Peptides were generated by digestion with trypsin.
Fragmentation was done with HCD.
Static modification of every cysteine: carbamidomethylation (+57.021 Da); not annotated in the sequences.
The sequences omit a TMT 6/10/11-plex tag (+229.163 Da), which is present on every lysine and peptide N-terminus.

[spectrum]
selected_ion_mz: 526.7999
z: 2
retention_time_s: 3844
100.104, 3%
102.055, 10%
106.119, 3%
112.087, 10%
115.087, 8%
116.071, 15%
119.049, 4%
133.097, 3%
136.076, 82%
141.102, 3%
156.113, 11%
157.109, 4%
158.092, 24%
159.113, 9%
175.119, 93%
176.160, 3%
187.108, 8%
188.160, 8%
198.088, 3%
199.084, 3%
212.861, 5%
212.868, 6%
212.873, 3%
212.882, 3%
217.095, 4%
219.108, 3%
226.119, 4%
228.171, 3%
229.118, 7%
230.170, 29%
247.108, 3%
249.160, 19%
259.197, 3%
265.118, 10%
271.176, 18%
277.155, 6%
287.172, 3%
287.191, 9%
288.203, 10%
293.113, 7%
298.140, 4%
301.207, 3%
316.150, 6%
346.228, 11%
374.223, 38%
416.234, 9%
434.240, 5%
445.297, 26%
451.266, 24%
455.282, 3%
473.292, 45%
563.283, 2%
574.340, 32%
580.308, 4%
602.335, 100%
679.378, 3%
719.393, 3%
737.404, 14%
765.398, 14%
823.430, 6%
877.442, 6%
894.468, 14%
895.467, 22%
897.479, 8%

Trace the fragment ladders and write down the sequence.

The precursor ion (m/z 526.7999, charge 2+) has a neutral mass of 1051.585 Da.

y series, C-terminal residue first, counted from water plus a proton (19.018):
y1 175.119: +156.101 = R
y2 288.203: +113.084 = L/I
y3 451.266: +163.063 = Y
y4 580.308: +129.042 = E
y5 679.378: +99.070 = V
Step from the final y ion to the whole peptide (MH+): 373.21 = tentatively G + S, after taking off the terminal +229.16, order unknown

For the b series, read from the N-terminus and start from a proton (1.007):
b1 287.191: +286.184 = G with the terminal +229.16
b2 374.223: +87.032 = S
b3 473.292: +99.069 = V
b4 602.335: +129.043 = E
b5 765.398: +163.063 = Y
Last b ion to MH+ minus water: 269.18 = tentatively L/I + R, order unknown

The spectrum is assigned to GSVEYLR, calculated mass 1051.586 Da. Note that the steps do not separate L from I.

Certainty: very strong, 99%
Assigned peaks: 102.055 is E immonium; 112.087 is R-NH3 immonium; 136.076 is Y immonium; 157.109 is y1-H2O; 158.092 is y1-NH3; 159.113 is internal SV-CO; 175.119 is y1; 187.108 is internal SV; 229.118 is internal VE; 230.170 is tag ion; 249.160 is internal YL-CO; 259.197 is a1; 265.118 is internal EY-CO; 271.176 is y2-NH3; 277.155 is internal YL; 287.191 is b1; 288.203 is y2; 293.113 is internal EY; 298.140 is internal SVE-H2O; 316.150 is internal SVE; 346.228 is a2; 374.223 is b2; 434.240 is y3-NH3; 445.297 is a3; 451.266 is y3; 455.282 is b3-H2O; 473.292 is b3; 563.283 is y4-NH3; 574.340 is a4; 580.308 is y4; 602.335 is b4; 679.378 is y5; 737.404 is a5; 765.398 is b5